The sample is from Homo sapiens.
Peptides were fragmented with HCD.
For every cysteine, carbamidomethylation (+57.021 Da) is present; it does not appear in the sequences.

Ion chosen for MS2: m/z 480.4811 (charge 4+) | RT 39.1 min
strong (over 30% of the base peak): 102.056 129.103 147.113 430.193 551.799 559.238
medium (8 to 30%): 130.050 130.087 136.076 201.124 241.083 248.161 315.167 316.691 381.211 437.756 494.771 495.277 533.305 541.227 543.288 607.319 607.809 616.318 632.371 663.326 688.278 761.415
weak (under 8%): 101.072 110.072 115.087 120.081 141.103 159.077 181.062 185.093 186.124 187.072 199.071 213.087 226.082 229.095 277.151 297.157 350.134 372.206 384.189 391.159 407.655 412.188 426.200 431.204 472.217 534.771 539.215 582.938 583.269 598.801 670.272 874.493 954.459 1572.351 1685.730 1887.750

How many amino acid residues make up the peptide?
It has 16 residues.

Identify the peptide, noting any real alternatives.
- KGEDEEENNLEVRETK (99%)

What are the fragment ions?
102.056: imm. E; 129.103: y1-H2O; 130.087: y1-NH3; 147.113: y1; 159.077: internal GE-CO; 186.124: b2; 187.072: internal GE; 229.095: internal NN; 248.161: y2; 297.157: b3-H2O; 315.167: b3; 316.691: y5(2+); 372.206: y6-H2O(2+); 381.211: y6(2+); 412.188: b4-H2O; 430.193: b4; 437.756: y7(2+); 494.771: y8(2+); 495.277: y8(2+) isotope; 533.305: y4; 541.227: b5-H2O; 543.288: y9-NH3(2+); 551.799: y9(2+); 559.238: b5; 607.319: y10-H2O(2+); 607.809: y10-NH3(2+); 616.318: y10(2+); 632.371: y5; 670.272: b6-H2O; 688.278: b6; 761.415: y6; 874.493: y7

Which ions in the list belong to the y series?
y1, y2, y4, y5, y6, y7, y8, y9 and y10.

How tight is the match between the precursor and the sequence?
+1.9 ppm, based on a calculated m/z of 480.4802.

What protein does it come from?
Dolichyl-diphosphooligosaccharide--protein glycosyltransferase subunit 1 (RPN1, P04843), residues 89 to 104.

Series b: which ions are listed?
b2, b3, b4, b5 and b6.